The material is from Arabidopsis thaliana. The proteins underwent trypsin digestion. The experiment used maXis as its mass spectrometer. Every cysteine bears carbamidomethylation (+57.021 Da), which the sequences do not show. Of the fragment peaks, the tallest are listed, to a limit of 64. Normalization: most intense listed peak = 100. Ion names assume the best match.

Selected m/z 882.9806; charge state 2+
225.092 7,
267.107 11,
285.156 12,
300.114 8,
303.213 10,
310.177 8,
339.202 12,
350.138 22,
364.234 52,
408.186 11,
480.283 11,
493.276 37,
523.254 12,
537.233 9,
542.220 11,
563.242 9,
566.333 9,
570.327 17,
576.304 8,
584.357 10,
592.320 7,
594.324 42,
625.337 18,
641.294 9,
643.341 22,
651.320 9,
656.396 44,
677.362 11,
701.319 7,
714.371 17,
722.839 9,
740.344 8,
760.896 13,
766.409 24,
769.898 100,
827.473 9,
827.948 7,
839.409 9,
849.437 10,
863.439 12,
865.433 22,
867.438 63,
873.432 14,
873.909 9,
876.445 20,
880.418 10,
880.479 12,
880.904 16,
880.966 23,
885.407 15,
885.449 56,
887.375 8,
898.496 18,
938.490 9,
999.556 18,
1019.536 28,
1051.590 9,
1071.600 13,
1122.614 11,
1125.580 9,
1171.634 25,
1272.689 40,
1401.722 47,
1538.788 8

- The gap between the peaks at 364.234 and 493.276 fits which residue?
  The difference is 129.042, which corresponds to glutamate (E), residue mass 129.043.

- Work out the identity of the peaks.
  * 267.107 = int HE
* 310.177 = y2
* 364.234 = b3
* 480.283 = y4
* 493.276 = b4
* 566.333 = a5
* 576.304 = b5-H2O
* 594.324 = b5
* 643.341 = y5
* 677.362 = b6-H2O
* 714.371 = y6
* 760.896 = y14-H2O++
* 766.409 = b7
* 769.898 = y14++
* 827.473 = y7
* 849.437 = b8-H2O
* 898.496 = y8
* 938.490 = b9
* 999.556 = y9
* 1051.590 = b10
* 1122.614 = b11
* 1171.634 = y11
* 1272.689 = y12
* 1401.722 = y13
* 1538.788 = y14

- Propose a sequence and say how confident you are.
  LIHETTATALAYGIYK, near certain, 99%

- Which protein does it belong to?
  Heat shock 70 kDa protein 14 (HSP70-14, Q9S7C0), residues 170 to 185 (other genes whose proteins hold it: 8).